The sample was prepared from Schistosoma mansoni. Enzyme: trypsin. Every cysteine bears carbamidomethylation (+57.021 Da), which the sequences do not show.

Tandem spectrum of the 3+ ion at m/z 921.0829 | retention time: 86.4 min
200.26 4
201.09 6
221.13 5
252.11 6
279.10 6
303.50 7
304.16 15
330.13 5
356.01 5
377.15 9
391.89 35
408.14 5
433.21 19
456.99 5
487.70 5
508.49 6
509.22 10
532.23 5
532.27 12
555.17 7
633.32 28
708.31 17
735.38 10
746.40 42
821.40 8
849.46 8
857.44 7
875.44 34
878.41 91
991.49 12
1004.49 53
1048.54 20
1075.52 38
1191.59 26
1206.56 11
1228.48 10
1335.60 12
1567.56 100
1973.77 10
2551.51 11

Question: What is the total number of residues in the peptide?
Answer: The peptide is 23 residues long.

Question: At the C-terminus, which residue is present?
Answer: Arginine (R)

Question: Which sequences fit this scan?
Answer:
1. YDEM[+15.9949]VDAMKEVVEMAEELTVEER (95%)
2. YDEMVDAM[+15.9949]KEVVEMAEELTVEER (5%)
Localization is not certain.

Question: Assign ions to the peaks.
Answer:
* 304.16 = y2
* 433.21 = y3
* 532.27 = y4
* 633.32 = y5
* 746.40 = y6
* 875.44 = y7
* 1004.49 = y8
* 1075.52 = y9
* 1206.56 = y10
* 1335.60 = y11
* 279.10 = b2
* 408.14 = b3
* 555.17 = b4
* 1228.48 = b10
* 857.44 = y7-18
* 201.09 = internal AE
* 330.13 = internal AEE
Probable co-eluting peptide: HNALLADIEAYGSTIEALGIQASSCR/3 at m/z 920.79, with b2 252.11, y4 509.22, y6 708.31, b7 735.38, y7 821.40, y8 878.41, y9 991.49, b10 1048.54